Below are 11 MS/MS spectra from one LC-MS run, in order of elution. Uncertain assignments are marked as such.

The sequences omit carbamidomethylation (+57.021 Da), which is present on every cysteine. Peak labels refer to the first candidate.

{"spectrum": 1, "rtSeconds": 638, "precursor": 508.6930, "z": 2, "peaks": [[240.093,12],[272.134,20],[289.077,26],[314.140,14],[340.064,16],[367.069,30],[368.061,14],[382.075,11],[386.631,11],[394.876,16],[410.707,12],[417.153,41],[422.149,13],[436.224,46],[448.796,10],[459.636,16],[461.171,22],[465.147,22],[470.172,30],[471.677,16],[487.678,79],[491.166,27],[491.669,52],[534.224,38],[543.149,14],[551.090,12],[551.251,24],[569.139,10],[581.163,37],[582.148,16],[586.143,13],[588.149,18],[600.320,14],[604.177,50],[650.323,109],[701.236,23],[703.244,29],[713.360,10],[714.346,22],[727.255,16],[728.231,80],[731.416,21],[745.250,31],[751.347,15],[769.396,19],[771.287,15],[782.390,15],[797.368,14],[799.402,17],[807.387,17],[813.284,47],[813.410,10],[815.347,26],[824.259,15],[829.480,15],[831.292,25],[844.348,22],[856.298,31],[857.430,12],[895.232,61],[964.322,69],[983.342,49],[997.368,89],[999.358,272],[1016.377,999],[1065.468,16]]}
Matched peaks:
y3 436.22
y4 604.18
y5 703.24
y6 831.29
b3 314.14
b5 581.16
b6 728.23
y2-NH3 272.13
y6-H2O 813.28
y7-NH3++ 471.68
b7-H2O 824.26
Shortlist:
1. GQQVDFNR plus an iron(III) ion in place of three protons (+52.911 Da), site not determined - speculative
Observed mass: 1015.371 Da

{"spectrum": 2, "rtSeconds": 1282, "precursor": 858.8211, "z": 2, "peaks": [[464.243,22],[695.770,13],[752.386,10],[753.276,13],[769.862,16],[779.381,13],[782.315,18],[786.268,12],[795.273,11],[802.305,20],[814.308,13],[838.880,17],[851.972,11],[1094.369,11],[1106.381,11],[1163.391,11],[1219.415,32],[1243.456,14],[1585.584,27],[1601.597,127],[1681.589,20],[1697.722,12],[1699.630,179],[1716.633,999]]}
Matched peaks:
y4 464.24
y10 1219.42
y14 1601.60
parent 1716.63
Shortlist:
1. DPDAVDAQEVCPGYK plus an iron(III) ion in place of three protons (+52.911 Da), site not determined - tentative
Observed mass: 1715.628 Da

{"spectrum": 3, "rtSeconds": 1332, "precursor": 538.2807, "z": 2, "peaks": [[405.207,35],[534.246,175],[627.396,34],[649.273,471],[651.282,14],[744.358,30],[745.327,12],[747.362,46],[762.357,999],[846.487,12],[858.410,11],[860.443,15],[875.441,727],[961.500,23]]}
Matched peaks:
y3 405.21
y4 534.25
y5 649.27
y6 762.36
y7 875.44
y6-NH3 745.33
y7-NH3 858.41
Shortlist:
1. SLILDETER - firm
Molecular formula: C45H78N12O18
Matched intensity: 93%
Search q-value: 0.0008
Organism: Periconia digitata
Observed mass: 1074.547 Da
Order not fixed by the main ion series: S1-L2, T7-R9

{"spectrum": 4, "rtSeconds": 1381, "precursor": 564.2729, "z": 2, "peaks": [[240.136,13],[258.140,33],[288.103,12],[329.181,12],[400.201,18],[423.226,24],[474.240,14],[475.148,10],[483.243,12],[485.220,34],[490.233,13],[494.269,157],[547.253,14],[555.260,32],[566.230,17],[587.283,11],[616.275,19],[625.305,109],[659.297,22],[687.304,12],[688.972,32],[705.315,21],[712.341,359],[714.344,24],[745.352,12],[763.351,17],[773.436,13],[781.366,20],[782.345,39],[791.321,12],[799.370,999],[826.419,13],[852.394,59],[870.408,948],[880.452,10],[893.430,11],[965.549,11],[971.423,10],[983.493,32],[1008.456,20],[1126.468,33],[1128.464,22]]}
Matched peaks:
y4 494.27
y5 625.31
y6 712.34
y7 799.37
y8 870.41
y9 983.49
b3 258.14
b4 329.18
b8 705.32
y7-H2O 781.37
y7-NH3 782.35
y8-H2O 852.39
y9-H2O++ 483.24
b3-H2O 240.14
b7-H2O 616.28
b8-H2O 687.30
Shortlist:
1. GSIASSMATFR - firm
Molecular formula: C47H78N14O16S
Matched intensity: 86%
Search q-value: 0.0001
Organism: Periconia digitata
Observed mass: 1126.531 Da
Order not fixed by the main ion series: G1-S2, T9-R11

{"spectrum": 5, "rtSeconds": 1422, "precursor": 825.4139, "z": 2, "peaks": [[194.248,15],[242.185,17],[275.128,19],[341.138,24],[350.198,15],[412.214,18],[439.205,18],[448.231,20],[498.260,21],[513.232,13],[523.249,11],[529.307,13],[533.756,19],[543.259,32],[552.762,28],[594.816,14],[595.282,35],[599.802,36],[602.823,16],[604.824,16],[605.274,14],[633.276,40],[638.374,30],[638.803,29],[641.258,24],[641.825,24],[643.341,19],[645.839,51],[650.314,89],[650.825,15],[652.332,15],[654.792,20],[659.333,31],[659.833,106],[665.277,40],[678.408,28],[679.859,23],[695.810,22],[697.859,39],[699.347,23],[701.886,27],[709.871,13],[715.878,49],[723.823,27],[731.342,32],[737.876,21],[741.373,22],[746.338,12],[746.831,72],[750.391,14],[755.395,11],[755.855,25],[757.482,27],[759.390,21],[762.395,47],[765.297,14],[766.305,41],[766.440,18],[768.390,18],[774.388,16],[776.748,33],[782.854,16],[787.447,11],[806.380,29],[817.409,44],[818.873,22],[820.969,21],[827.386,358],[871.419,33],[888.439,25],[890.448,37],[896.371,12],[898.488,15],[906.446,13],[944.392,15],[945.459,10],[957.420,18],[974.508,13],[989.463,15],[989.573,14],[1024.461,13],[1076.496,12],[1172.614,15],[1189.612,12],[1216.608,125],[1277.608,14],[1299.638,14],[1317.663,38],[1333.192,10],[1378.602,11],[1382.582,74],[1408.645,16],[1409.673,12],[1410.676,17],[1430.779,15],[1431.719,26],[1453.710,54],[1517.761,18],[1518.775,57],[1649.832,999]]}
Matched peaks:
y8 762.40
y9 890.45
y13 1408.65
b2 242.19
b7 888.44
b8 945.46
b11 1216.61
b12 1317.66
b12++ 659.33
b13++ 715.88
b14 1517.76
b14++ 759.39
b7-NH3 871.42
b10-H2O++ 543.26
b11-H2O++ 599.80
b12-H2O 1299.64
b12-NH3++ 650.83
b14-H2O++ 750.39
parent 1649.83
Shortlist:
1. LKPEEYQGGTITISN - firm
Molecular formula: C72H116N18O26
Matched intensity: 40%
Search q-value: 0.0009
Organism: Periconia digitata
Observed mass: 1648.813 Da
Order not fixed by the main ion series: L1-K2, P3-Y6, G9-I11

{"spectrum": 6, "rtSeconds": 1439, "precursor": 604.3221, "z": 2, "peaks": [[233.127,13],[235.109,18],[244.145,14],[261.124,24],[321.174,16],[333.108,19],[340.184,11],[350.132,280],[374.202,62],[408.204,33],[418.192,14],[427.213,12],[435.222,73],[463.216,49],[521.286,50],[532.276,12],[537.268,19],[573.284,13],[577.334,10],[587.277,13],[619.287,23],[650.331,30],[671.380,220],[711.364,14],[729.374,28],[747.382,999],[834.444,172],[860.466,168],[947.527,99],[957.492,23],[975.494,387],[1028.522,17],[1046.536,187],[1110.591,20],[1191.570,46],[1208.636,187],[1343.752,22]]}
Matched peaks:
y6 671.38
y7 834.44
y8 947.53
y9 1110.59
b2 261.12
b3 374.20
b4 537.27
a2 233.13
Shortlist:
1. PYIYPASQLR - fair
Observed mass: 1206.630 Da

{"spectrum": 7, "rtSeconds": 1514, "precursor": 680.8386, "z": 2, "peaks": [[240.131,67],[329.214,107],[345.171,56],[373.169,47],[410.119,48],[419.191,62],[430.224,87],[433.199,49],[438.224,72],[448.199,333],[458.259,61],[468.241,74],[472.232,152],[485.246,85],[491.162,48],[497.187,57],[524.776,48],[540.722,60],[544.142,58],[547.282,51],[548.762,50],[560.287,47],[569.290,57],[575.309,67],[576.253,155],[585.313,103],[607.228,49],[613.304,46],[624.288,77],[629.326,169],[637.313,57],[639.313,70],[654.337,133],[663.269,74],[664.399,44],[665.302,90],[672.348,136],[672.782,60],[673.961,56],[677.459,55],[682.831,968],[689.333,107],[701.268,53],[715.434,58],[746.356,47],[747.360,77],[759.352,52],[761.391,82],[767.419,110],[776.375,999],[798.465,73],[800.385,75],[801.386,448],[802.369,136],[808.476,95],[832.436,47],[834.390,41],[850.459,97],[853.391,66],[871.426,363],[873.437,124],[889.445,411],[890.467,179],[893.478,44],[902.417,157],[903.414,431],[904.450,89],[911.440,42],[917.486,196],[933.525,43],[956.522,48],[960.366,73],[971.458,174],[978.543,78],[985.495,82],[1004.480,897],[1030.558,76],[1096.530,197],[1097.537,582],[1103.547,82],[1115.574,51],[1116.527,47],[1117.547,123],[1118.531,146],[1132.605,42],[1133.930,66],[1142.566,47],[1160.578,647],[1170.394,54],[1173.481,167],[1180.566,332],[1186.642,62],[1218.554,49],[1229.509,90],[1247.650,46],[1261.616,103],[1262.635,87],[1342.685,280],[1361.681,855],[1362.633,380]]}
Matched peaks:
y4 448.20
y5 576.25
y6 689.33
y6++ 345.17
y7 776.38
y8 889.45
y9 1004.48
y10 1103.55
y11 1160.58
y12 1261.62
b5 472.23
b6 585.31
b7 672.35
y7-NH3 759.35
y8-H2O 871.43
y11-H2O 1142.57
b3-H2O 240.13
b7-H2O 654.34
b8-H2O 767.42
int TGVD 373.17
Shortlist:
1. VTGVDLSLQN(+0.98)GEK - good
Molecular formula: C57H97N15O23
Matched intensity: 34%
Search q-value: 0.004
Organism: Periconia digitata
Observed mass: 1359.663 Da
Order not fixed by the main ion series: N10-K13

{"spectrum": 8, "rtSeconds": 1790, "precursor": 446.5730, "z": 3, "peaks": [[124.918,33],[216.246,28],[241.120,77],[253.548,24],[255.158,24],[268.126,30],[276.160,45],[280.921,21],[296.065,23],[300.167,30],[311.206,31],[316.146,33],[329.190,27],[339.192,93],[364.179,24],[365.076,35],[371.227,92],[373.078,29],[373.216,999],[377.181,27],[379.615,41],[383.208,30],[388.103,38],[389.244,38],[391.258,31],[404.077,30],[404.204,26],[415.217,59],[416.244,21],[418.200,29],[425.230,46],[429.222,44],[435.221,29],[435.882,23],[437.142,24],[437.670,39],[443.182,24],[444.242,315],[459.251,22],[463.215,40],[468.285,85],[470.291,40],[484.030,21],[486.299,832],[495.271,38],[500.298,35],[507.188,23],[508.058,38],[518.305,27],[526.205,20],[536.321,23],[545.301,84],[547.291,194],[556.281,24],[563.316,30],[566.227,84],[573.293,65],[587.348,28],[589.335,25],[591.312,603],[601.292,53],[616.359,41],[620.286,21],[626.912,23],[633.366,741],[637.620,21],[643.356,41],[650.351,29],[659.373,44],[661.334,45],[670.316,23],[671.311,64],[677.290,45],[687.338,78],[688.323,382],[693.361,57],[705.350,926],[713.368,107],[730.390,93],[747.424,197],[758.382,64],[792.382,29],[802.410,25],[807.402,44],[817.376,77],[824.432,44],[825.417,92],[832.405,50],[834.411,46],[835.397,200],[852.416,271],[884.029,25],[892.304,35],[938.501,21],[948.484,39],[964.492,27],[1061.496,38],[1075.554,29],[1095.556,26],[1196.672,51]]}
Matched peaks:
y3 373.22
y4 486.30
y5 633.37
b4 444.24
b5 591.31
b6 705.35
b7 852.42
y4-H2O 468.29
b5-H2O 573.29
b6-H2O 687.34
b6-NH3 688.32
b7-H2O 834.41
b7-NH3 835.40
b7-NH3++ 418.20
a4 416.24
a5 563.32
int LDS 316.15
int LDSF 463.22
int FLTR 518.31
Shortlist:
1. KLDSFNFLTRP - firm
Molecular formula: C62H96N16O17
Matched intensity: 62%
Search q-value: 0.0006
Organism: Periconia digitata
Observed mass: 1336.697 Da
Order not fixed by the main ion series: K1-S4, T9-P11

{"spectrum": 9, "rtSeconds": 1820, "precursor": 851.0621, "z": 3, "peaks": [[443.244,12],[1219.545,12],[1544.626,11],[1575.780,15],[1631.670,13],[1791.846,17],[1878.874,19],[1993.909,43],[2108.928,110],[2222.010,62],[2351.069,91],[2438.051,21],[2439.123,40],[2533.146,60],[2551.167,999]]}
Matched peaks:
y16 1575.78
y18 1791.85
y19 1878.87
y20 1993.91
y21 2108.93
y22 2222.01
y23 2351.07
y24 2438.05
y24++ 1219.55
b4 443.24
b15 1544.63
b16 1631.67
parent 2551.17
Shortlist:
1. LSELDDSSESTGHDASTGGLINAFK - good
Molecular formula: C106H167N29O44
Matched intensity: 93%
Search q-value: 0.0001
Organism: Periconia digitata
Observed mass: 2550.164 Da
Order not fixed by the main ion series: S8-E9, S10-A15, T17-K25

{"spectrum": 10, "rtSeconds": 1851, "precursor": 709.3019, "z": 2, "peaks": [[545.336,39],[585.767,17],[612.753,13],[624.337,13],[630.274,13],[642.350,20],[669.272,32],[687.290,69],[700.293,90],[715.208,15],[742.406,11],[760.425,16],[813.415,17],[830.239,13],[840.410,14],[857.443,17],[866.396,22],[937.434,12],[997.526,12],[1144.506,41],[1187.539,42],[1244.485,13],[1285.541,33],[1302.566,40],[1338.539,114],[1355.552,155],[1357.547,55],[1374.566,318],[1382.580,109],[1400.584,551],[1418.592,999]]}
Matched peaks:
y5 545.34
y7 760.43
y11 1302.57
y6-NH3 642.35
y7-H2O 742.41
y8-NH3 857.44
y11-NH3 1285.54
parent-H2O++ 700.29
Shortlist:
1. DDLFNTNASIVR with an iron(III) ion in place of three protons (+52.911 Da); the site is not settled - tentative
Observed mass: 1416.589 Da

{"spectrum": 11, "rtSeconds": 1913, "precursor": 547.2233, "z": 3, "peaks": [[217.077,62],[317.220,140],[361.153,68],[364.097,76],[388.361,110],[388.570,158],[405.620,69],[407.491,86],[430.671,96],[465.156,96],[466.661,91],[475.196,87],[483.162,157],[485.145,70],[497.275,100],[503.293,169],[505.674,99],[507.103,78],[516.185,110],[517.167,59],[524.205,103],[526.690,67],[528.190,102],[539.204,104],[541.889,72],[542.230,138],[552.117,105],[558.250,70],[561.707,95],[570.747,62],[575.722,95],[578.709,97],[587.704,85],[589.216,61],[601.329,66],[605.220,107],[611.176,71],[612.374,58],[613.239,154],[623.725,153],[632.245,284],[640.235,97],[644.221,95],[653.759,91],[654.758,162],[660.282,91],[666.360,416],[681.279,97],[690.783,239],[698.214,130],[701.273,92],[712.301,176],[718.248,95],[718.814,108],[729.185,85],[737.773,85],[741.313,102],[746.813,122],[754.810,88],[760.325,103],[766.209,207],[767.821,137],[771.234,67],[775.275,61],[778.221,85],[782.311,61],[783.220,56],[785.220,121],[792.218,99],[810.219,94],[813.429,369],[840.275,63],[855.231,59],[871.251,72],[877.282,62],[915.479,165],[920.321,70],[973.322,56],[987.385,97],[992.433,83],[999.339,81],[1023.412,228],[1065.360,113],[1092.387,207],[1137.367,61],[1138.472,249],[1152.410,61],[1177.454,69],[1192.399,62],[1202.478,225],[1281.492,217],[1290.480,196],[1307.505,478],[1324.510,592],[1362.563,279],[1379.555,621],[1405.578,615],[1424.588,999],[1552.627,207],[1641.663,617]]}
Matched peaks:
y3 317.22
y4 503.29
y5 666.36
y6 813.43
y11 1324.51
y12++ 712.30
y12+++ 475.20
y13 1552.63
b10 1137.37
y11-NH3 1307.51
y11-H2O++ 653.76
y12-H2O 1405.58
y13-H2O++ 767.82
b8-NH3 810.22
Shortlist:
1. SEVGEGNTFYWIGK + an iron(III) ion in place of three protons (+52.911 Da) (site open) - good
Organism: Periconia digitata
Observed mass: 1638.648 Da

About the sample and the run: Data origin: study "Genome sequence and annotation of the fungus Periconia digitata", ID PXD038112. Organism: Periconia digitata. Sample details: strain: Y3 (CNCM I-4278); material: mycelium. The proteins underwent trypsin digestion. Measurements were performed with timsTOF Pro as the instrument.